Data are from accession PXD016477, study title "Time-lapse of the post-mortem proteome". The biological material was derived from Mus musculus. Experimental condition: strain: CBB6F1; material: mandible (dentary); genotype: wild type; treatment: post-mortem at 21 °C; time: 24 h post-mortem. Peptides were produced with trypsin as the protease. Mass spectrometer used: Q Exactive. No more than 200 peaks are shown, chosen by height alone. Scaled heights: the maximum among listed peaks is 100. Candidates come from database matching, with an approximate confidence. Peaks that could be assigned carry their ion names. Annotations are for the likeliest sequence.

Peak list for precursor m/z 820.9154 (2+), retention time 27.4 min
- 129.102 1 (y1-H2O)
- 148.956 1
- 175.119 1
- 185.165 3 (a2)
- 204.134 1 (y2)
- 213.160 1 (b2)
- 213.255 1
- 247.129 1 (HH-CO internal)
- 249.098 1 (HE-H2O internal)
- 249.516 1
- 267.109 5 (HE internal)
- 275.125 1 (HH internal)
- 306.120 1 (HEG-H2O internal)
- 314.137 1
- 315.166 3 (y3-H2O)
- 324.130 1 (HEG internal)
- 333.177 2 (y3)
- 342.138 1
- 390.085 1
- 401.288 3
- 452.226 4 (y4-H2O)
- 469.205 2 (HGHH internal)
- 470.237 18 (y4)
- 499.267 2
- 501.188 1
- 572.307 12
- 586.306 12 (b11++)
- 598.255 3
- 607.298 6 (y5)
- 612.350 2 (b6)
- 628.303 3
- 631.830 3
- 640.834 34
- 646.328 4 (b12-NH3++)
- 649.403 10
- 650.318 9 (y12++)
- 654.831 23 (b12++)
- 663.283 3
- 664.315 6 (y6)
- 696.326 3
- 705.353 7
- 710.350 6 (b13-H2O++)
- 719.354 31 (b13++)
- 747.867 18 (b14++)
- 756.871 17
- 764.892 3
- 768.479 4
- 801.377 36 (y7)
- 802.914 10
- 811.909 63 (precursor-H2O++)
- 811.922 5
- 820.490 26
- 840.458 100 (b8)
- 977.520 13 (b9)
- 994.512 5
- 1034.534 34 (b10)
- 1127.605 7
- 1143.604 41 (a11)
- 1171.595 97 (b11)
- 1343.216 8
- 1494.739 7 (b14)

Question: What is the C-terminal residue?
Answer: Lysine [K].

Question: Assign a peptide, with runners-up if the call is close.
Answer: LVEGGRIDHGHHEGK (prob. 99%)

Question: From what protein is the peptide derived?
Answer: Alkaline phosphatase, tissue-nonspecific isozyme (Alpl, P09242), residues 330 to 344 (other genes whose proteins hold it: 1).